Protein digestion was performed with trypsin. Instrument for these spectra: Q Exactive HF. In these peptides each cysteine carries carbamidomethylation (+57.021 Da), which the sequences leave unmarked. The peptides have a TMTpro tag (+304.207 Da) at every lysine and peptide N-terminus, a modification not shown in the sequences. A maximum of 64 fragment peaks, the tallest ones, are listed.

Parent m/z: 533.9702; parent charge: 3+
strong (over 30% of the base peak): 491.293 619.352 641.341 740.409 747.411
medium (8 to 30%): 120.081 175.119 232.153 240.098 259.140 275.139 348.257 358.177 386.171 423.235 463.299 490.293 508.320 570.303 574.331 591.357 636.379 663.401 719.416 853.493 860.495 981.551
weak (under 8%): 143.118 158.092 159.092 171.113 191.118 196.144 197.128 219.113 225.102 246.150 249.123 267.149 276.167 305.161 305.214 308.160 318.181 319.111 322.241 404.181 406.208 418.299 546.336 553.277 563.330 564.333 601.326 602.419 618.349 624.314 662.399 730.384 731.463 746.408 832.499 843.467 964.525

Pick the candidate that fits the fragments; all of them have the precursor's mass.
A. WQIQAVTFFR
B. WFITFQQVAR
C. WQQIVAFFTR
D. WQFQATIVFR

Option: C; peptide: WQQIVAFFTR. Ion matches (b and y): 7 for A, 2 for B, 12 for C and 4 for D.

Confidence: 99%
Marked peaks: 120.08 (immonium F); 143.12 (internal-VA-CO); 158.09 (y1-NH3); 159.09 (immonium W); 171.11 (internal-VA); 175.12 (y1); 191.12 (internal-AF-CO); 219.11 (internal-AF); 249.12 (internal-FT); 259.14 (y2-NH3); 276.17 (y2); 305.21 (cleaved tag); 318.18 (internal-VAF); 406.21 (y3-NH3); 423.24 (y3); 463.30 (a1); 491.29 (b1); 553.28 (y4-NH3); 570.30 (y4); 591.36 (a2); 619.35 (b2); 624.31 (y5-NH3); 641.34 (y5); 719.42 (a3); 730.38 (b3-NH3); 740.41 (y6); 747.41 (b3); 832.50 (a4); 843.47 (b4-NH3); 853.49 (y7); 860.50 (b4); 964.53 (y8-NH3); 981.55 (y8)